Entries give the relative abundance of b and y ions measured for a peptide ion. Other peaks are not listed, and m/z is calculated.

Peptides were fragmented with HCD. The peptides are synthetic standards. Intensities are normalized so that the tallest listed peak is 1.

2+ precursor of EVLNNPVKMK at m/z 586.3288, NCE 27
147.113[0.350] = y1+
229.118[0.640] = b2+
278.153[0.450] = y2+
342.202[0.060] = b3+
406.248[0.230] = y3+
415.731[0.100] = y7++
472.273[1.000] = y8++
521.807[0.250] = y9++
570.288[0.170] = b5+
602.369[0.760] = y5+
716.412[0.420] = y6+
766.409[0.040] = b7+
830.455[0.770] = y7+
894.504[0.030] = b8+
943.539[0.930] = y8+
1025.545[0.210] = b9+

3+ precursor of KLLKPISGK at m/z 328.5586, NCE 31
204.134[0.077] = y2+
242.186[0.308] = b2+
251.155[0.192] = y5++
291.166[0.115] = y3+
315.203[0.077] = y6++
355.270[0.115] = b3+
404.250[0.423] = y4+
501.303[1.000] = y5+
629.398[0.385] = y6+
742.482[0.154] = y7+

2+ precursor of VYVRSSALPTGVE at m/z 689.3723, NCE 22
148.060[0.110] = y1+
247.129[0.080] = y2+
263.139[0.040] = b2+
304.150[0.060] = y3+
405.198[0.010] = y4+
438.751[0.020] = b8++
487.277[0.030] = b9++
502.251[0.980] = y5+
518.309[0.020] = b4+
537.801[0.040] = b10++
566.311[0.380] = b11++
615.335[0.080] = y6+
615.846[0.460] = b12++
692.373[0.020] = b6+
763.410[0.080] = b7+
876.494[1.000] = b8+
1016.537[0.020] = y10+
1074.594[0.100] = b10+
1115.605[0.030] = y11+
1131.616[0.200] = b11+
1230.684[0.040] = b12+

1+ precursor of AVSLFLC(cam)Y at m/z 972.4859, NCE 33
171.113[0.240] = b2+
182.081[0.020] = y1+
258.145[0.590] = b3+
342.112[1.000] = y2+
371.229[0.340] = b4+
455.196[0.120] = y3+
518.297[0.260] = b5+
602.264[0.030] = y4+
631.381[0.050] = b6+

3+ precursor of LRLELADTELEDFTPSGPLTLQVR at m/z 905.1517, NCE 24
175.119[0.030] = y1+
274.187[0.030] = y2+
402.246[0.050] = y3+
413.761[0.040] = y7++
442.272[0.020] = y8++
512.319[0.030] = b4+
515.330[0.060] = y4+
521.282[0.050] = b9++
534.314[0.980] = y10++
577.824[0.060] = b10++
584.838[0.220] = y11++
616.378[0.060] = y5+
625.403[0.030] = b5+
642.346[0.060] = b11++
658.372[0.010] = y12++
696.440[0.050] = b6+
699.859[0.240] = b12++
773.393[0.100] = b13++
811.467[0.050] = b7+
823.917[0.320] = b14++
826.515[0.140] = y7+
872.444[0.010] = b15++
883.536[0.120] = y8+
912.515[0.030] = b8+
970.568[0.080] = y9+
1041.557[0.120] = b9+
1067.621[1.000] = y10+
1154.642[0.060] = b10+
1168.668[0.130] = y11+
1283.684[0.060] = b11+
1315.737[0.020] = y12+
1398.711[0.090] = b12+
1430.764[0.020] = y13+
1545.780[0.060] = b13+
1559.806[0.010] = y14+
1646.827[0.160] = b14+

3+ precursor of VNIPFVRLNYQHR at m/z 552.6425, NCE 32
175.119[0.040] = y1+
214.119[0.310] = b2+
327.203[0.020] = b3+
543.302[0.020] = y8++
616.836[0.080] = y9++
665.362[1.000] = y10++
721.904[0.160] = y11++
778.926[0.100] = y12++

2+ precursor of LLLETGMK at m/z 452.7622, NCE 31
147.113[0.080] = y1+
227.175[0.240] = b2+
278.153[0.040] = y2+
335.175[0.100] = y3+
436.222[0.290] = y4+
565.265[0.200] = y5+
678.349[1.000] = y6+
791.433[0.280] = y7+

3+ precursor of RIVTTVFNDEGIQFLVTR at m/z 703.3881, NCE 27
175.119[0.140] = y1+
270.192[0.020] = b2+
276.167[0.320] = y2+
335.716[0.040] = b6++
369.261[0.130] = b3+
375.235[0.400] = y3+
382.227[0.070] = y6++
409.250[0.020] = b7++
438.769[0.020] = y7++
466.272[0.020] = b8++
470.309[0.060] = b4+
488.319[0.310] = y4+
523.785[0.130] = b9++
531.801[0.020] = y9++
571.356[0.180] = b5+
588.306[0.060] = b10++
616.817[0.100] = b11++
635.388[0.600] = y5+
670.425[0.930] = b6+
673.359[0.030] = b12++
719.870[0.040] = y12++
763.446[1.000] = y6+
810.923[0.100] = b14++
817.493[0.360] = b7+
867.465[0.020] = b15++
876.530[0.120] = y7+
919.986[0.050] = y16++
931.536[0.160] = b8+
933.552[0.590] = y8+
1046.563[0.190] = b9+
1062.594[0.160] = y9+
1175.605[0.120] = b10+
1177.621[0.180] = y10+
1232.627[0.460] = b11+
1291.664[0.090] = y11+
1345.711[0.090] = b12+
1438.733[0.040] = y12+
1473.770[0.030] = b13+

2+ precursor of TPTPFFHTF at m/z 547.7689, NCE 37
166.086[1.000] = y1+
199.108[0.850] = b2+
267.134[0.200] = y2+
300.155[0.140] = b3+
398.195[0.180] = y6++
404.193[0.460] = y3+
551.261[0.140] = y4+
691.345[0.060] = b6+
698.330[0.170] = y5+
795.382[0.440] = y6+
896.430[0.090] = y7+

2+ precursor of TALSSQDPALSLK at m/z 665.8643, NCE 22
147.113[0.050] = y1+
173.092[0.420] = b2+
260.197[0.070] = y2+
286.176[0.380] = b3+
347.229[0.240] = y3+
373.208[0.180] = b4+
460.240[0.040] = b5+
460.313[0.030] = y4+
479.764[0.050] = y9++
523.280[0.060] = y10++
579.822[0.930] = y11++
588.299[0.070] = b6+
615.340[0.060] = y12++
628.403[0.290] = y6+
703.326[0.140] = b7+
743.430[0.300] = y7+
871.488[0.220] = y8+
958.520[0.500] = y9+
984.500[0.110] = b10+
1045.552[1.000] = y10+
1071.532[0.050] = b11+
1158.636[0.230] = y11+
1184.616[0.010] = b12+

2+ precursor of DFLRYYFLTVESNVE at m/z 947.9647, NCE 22
148.060[0.070] = y1+
247.129[0.130] = y2+
448.204[0.090] = y4+
577.246[0.200] = y5+
659.845[0.090] = b10++
724.366[0.250] = b11++
767.882[0.150] = b12++
777.362[0.150] = y7+
824.904[0.070] = b13++
858.414[0.160] = b6+
874.438[1.000] = b14++
1005.483[0.130] = b7+
1118.567[0.420] = b8+
1219.615[0.180] = b9+
1318.683[0.360] = b10+
1447.726[0.180] = b11+

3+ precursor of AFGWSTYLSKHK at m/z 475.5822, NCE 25
147.113[0.020] = y1+
219.113[0.130] = b2+
276.134[0.020] = b3+
284.172[0.030] = y2+
482.267[0.110] = y8++
499.299[0.030] = y4+
575.306[0.080] = y9++
603.817[1.000] = y10++
612.383[0.030] = y5+
677.351[0.130] = y11++
775.446[0.030] = y6+
876.494[0.020] = y7+
963.526[0.050] = y8+

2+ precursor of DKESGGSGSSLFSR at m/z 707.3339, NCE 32
175.119[0.090] = y1+
244.129[0.390] = b2+
262.151[0.090] = y2+
373.172[0.480] = b3+
409.219[0.100] = y3+
460.204[0.110] = b4+
517.225[0.040] = b5+
522.303[0.040] = y4+
574.247[0.030] = b6+
609.336[0.070] = y5+
649.820[0.210] = y13++
661.279[0.030] = b7+
696.367[0.070] = y6+
753.389[0.200] = y7+
840.421[0.150] = y8+
897.442[0.240] = y9+
954.464[0.500] = y10+
1005.448[0.020] = b11+
1041.496[1.000] = y11+
1152.517[0.110] = b12+
1170.539[0.630] = y12+